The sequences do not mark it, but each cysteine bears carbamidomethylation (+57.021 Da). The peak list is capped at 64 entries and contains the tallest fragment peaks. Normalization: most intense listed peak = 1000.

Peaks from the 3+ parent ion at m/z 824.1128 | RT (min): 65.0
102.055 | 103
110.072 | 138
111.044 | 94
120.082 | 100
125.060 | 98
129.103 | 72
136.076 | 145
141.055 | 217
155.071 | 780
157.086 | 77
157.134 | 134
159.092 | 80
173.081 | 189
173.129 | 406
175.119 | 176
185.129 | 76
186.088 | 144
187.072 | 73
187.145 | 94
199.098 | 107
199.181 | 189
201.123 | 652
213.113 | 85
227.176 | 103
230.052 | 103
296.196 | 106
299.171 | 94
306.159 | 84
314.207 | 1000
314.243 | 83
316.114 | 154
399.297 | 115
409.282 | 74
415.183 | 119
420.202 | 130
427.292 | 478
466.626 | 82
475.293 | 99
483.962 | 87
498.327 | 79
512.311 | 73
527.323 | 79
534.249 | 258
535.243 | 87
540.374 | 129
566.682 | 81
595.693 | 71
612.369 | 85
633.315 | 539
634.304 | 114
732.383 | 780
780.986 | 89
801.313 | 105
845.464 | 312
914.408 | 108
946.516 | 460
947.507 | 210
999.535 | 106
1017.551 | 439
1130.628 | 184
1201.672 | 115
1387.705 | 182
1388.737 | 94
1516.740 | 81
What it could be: {"SLLIIAEDVEGEALATLVVNNMR": "confident"}
Modified residues: none | Elemental formula: C107H184N28O36S | Explained intensity: 62% | Bonds covered: 15 of 22 | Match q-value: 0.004 | From protein: Chaperonin GroEL (groEL, A0A177PH18) | Position in protein: 246-268 | Measured neutral mass: 2469.317 Da
Assignments:
imm E	102.06
internal-IA-CO	157.13
a2	173.13
y1	175.12
internal-IA	185.13
internal-EG	187.07
internal-LL-CO	199.18
b2	201.12
internal-LL	227.18
b3-H2O	296.20
y2	306.16
b3	314.21
internal-AED	316.11
a4	399.30
b4-H2O	409.28
internal-AEDV	415.18
y3	420.20
b4	427.29
y4	534.25
b5	540.37
y5	633.32
y6	732.38
y7	845.46
y8	946.52
y9-H2O	999.54
y9	1017.55
y10	1130.63
y11	1201.67

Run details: The biological source of the sample is Methylomonas sp. Conditions of this sample: strain: DH-1; material: cells; medium: nitrate mineral salts medium with 20% methane. enzyme=trypsin. MS2 spectra: HCD, acquired on Q Exactive Plus.